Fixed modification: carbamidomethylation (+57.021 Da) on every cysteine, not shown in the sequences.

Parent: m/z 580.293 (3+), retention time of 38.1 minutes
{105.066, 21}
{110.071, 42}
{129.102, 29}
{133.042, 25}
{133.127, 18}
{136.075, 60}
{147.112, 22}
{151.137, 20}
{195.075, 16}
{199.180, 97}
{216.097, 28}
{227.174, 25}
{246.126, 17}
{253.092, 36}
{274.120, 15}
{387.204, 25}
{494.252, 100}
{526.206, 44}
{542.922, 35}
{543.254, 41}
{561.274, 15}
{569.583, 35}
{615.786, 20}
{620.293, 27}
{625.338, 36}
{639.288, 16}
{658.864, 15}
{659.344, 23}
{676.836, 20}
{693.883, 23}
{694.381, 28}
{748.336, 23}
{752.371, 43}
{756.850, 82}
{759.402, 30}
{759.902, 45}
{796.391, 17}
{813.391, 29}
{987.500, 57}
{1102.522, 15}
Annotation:
m/z 147.112: y1
m/z 561.274: y4
m/z 987.500: y8
m/z 494.252: y8++
m/z 1102.522: y9
m/z 620.293: y10++
m/z 676.836: y11++
m/z 756.850: y12++
m/z 813.391: y13++
m/z 227.174: b2
m/z 387.204: b3
m/z 752.371: b6
m/z 129.102: y1-H2O
m/z 543.254: y9-NH3++
m/z 748.336: y12-NH3++
m/z 199.180: a2
m/z 246.126: LC-CO internal
m/z 253.092: HD internal
m/z 274.120: LC internal
m/z 526.206: CLHD internal
m/z 110.071: immonium H
m/z 133.042: immonium C(cam)
Plausible peptides:
1. LLCLHDPSNKNNWK 0.99
Modified residues: only the fixed ones | Formula: C76H119N23O22S | Calculated mass: 1737.8621 Da | Bonds covered: 8 of 13 | Protein match: Lysine-specific demethylase 3B (KDM3B, Q7LBC6) | Location: 1390-1403 | Observed mass: 1737.857 Da | Order not fixed by the main ion series: P7-K10, N11-W13

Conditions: The sample derives from Homo sapiens. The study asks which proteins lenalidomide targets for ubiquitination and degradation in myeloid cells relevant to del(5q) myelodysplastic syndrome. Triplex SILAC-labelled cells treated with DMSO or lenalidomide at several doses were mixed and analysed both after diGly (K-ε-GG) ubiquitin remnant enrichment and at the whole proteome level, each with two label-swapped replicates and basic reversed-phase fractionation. Sample conditions: extract: whole proteome; method: triplex SILAC (light/medium/heavy), basic reversed-phase fractionation, Q Exactive; silac mix: light lenalidomide 1 uM, medium lenalidomide 10 uM, heavy DMSO; fraction: 17. Digestion protease: trypsin. Fragmentation mode: HCD.